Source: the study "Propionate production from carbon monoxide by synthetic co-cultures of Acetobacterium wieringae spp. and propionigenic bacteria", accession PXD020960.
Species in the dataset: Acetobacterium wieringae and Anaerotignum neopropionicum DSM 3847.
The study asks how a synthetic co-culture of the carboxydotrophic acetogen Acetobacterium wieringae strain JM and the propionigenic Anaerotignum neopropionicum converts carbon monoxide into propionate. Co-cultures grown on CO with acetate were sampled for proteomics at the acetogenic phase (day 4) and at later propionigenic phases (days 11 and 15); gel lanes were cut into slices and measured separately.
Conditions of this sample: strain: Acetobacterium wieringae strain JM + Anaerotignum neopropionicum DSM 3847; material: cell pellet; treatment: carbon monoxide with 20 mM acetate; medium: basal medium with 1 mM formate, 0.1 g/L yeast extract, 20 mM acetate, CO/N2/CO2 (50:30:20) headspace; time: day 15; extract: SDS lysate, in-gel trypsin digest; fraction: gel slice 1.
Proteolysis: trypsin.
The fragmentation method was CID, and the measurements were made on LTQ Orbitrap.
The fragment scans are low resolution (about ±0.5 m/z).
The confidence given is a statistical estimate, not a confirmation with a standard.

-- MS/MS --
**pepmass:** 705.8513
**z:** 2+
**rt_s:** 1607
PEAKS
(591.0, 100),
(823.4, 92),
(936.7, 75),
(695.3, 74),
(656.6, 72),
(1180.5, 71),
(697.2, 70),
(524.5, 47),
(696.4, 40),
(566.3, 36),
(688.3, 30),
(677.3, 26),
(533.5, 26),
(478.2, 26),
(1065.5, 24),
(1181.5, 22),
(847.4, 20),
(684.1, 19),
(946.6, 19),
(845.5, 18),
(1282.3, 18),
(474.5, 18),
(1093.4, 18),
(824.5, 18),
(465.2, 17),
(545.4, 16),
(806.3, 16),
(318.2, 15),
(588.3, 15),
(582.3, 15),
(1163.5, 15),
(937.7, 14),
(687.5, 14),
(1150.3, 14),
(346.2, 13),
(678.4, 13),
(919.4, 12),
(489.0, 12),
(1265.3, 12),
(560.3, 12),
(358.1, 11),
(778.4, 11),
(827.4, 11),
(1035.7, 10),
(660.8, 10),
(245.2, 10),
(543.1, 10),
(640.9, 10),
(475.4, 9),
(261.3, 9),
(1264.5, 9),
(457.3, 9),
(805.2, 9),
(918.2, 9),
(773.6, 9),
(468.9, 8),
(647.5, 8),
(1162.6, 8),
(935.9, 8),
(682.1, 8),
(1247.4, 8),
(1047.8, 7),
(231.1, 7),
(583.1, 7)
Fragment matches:
261.3  y2 +NK
318.2  y3 +G
465.2  y4 +F
566.3  y5 +T
695.3  y6 +E
823.4  y7 +K
936.7  y8 +L
468.9  y8^2
1065.5  y9 +E
533.5  y9^2
1180.5  y10 +D
591.0  y10^2
656.6  y11^2 +M
231.1  b2 +VM
346.2  b3 +D
588.3  b5 +EL
845.5  b7 +KE
946.6  b8 +T
1093.4  b9 +F
1264.5  b11 +GN
677.3  y6-18
806.3  y7-17
524.5  y9-18^2
1162.6  y10-18
1163.5  y10-17
457.3  b4-18
827.4  b7-18
1247.4  b11-17
560.3  a5
697.2  p-18^2
678.4  y6-18 M+1
696.4  y6 M+1
824.5  y7 M+1
937.7  y8 M+1
1181.5  y10 M+1
Call: VMDELKETFGNK (prob. 99%)
Mods: none
Monoisotopic mass: 1409.6861 Da
Mass error: +1.4 ppm
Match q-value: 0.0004
Precursor neutral mass: 1409.688 Da
Residues whose order the peaks leave open: none